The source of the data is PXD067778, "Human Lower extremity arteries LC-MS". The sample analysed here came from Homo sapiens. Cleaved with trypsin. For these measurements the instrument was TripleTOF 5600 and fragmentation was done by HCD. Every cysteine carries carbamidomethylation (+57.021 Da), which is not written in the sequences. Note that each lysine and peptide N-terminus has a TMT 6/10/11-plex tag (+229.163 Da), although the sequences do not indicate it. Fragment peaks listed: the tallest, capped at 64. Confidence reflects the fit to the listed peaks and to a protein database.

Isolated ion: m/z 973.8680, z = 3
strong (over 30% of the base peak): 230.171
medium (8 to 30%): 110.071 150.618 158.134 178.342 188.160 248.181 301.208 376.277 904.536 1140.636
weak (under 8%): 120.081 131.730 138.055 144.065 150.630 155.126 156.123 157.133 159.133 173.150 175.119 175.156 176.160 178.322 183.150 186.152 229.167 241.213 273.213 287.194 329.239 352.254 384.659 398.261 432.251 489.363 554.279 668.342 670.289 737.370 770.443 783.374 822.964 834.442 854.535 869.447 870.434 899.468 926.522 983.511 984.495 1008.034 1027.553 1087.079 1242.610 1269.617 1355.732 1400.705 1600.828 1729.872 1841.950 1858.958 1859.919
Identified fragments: 376.277 y(1)+, 489.363 y(2)+, 899.468 y(5)+, 1027.553 y(6)+, 1140.636 y(7)+, 1400.705 y(9)+, 301.208 b(1)+, 432.251 b(2)+, 904.536 b(4)+, 273.213 a(1)+, 230.171 intact tag
Best candidate: AMKDEEKMELQEMQLK, carrying a sodium ion in place of a proton (+21.982 Da) at an undetermined site [tentative, 45%]; alternatively AMKDEEKMEIQEMQLK + a sodium ion in place of a proton (+21.982 Da) (site open) [tentative, 45%]
Precursor neutral mass: 2918.582 Da